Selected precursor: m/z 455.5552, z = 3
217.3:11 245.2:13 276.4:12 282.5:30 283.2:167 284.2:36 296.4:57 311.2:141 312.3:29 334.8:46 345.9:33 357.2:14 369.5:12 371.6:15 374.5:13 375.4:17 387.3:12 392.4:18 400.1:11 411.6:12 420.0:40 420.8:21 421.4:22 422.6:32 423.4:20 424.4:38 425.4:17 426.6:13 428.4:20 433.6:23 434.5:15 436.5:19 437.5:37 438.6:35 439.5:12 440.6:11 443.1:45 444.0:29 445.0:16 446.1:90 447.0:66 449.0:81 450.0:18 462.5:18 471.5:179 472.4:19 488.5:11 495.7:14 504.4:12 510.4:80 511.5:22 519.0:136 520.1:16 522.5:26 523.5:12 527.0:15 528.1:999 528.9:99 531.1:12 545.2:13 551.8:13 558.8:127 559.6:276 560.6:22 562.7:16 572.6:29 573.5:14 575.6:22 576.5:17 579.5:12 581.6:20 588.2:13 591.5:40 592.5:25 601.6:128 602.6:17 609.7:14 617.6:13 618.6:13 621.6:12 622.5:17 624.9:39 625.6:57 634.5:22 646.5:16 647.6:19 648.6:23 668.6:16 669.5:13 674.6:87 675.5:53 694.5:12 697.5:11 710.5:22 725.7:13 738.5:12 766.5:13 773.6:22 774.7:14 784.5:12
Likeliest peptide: YFLGTDSAPHEK
Certainty: near certain
Elemental formula: C62H89N15O20
Monoisotopic mass: 1363.6408 Da
Error: +2.2 ppm
Share of listed intensity explained: 44%
Backbone bonds with an ion: 5 of 11
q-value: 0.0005
Order not shown by the fragments: G4-D6, S7-A8, P9-K12
Fragment ions:
y4 510.4
y6++ 334.8
y9++ 471.5
y10++ 528.1
y11++ 601.6
b2 311.2
b3 424.4
y10-H2O++ 519.0
a2 283.2
y4 iso1 511.5

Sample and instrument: This sample is of Selaginella moellendorffii origin. The sample: run type: fraction series; material: green tissue; extract: native protein extract, size exclusion chromatography; fraction: SEC fraction 23. The protease used was trypsin. Spectra from Orbitrap Fusion Lumos. Low-resolution MS/MS; allow 0.5 m/z on fragment masses.